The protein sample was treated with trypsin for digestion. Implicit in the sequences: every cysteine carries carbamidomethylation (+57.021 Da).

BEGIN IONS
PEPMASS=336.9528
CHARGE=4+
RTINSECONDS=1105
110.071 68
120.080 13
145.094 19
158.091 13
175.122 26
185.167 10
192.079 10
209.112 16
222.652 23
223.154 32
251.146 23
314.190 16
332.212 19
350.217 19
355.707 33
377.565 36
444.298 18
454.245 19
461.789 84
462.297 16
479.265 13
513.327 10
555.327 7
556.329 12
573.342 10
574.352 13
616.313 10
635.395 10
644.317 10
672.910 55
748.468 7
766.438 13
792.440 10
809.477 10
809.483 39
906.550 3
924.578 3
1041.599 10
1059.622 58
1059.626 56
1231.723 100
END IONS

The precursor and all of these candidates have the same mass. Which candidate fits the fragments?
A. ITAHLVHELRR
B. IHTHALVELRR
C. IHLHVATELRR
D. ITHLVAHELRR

Candidate A: ITAHLVHELRR.

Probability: 0.99
Identified fragments: y10 1231.723, y7^2 461.789, Imm-H 110.071, y8 1059.622, prec^2 672.910, y9^3 377.565, y5^2 355.707, y1 175.122, y3^2 222.652, int(HLV) 350.217, y3 444.298, y2-17 314.190, y7^2 iso1 462.297, y1-17 158.091, int(LVHE) 479.265, y4-17 556.329, y8-18 1041.599, y4 573.342, y6-17 792.440, y6 809.477, b6 635.395, y4-18 555.327